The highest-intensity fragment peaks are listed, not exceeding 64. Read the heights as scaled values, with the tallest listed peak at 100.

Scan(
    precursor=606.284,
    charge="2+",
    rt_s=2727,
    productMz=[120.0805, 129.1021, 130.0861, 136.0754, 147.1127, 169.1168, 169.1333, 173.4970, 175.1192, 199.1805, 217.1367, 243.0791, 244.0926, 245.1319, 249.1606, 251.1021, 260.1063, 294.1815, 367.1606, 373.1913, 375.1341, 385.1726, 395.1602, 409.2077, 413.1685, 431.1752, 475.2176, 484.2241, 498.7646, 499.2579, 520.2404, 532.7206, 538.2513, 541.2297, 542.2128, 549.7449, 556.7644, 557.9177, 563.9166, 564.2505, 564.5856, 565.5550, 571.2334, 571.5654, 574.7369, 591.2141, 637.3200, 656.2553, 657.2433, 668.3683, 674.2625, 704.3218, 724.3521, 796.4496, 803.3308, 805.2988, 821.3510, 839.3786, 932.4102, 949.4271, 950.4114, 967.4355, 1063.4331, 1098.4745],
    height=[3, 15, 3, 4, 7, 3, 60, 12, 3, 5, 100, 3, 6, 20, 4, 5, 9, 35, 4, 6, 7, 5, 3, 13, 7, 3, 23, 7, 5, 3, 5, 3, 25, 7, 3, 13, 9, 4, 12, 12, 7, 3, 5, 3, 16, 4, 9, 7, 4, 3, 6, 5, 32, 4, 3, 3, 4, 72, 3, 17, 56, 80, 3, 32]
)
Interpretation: IMQDSVEDFK
Estimated probability: 99%
Alternatives: none close
Modified residues: none; Chemical formula: C52H82N12O19S; Monoisotopic mass: 1210.5540 Da; Precursor neutral mass: 1210.553 Da
What each peak is: 120.0805 is imm(F), 129.1021 is y1-18, 130.0861 is y1-17, 147.1127 is y1, 217.1367 is a2, 244.0926 is QD internal, 245.1319 is b2, 260.1063 is MQ internal, 294.1815 is y2, 373.1913 is b3, 375.1341 is MQD internal, 409.2077 is y3, 431.1752 is DSVE internal, 475.2176 is y8-18^2, 484.2241 is y8^2, 520.2404 is y4-18, 538.2513 is y4, 541.2297 is y9-17^2, 549.7449 is y9^2, 637.3200 is y5, 724.3521 is y6, 839.3786 is y7, 949.4271 is y8-18, 950.4114 is y8-17, 967.4355 is y8, 1098.4745 is y9

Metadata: The analysed material came from Sus scrofa. Conditions of this sample: material: vocal fold; treatment: native (not decellularized). The digestion used trypsin. Measurements were performed with Orbitrap Fusion as the instrument.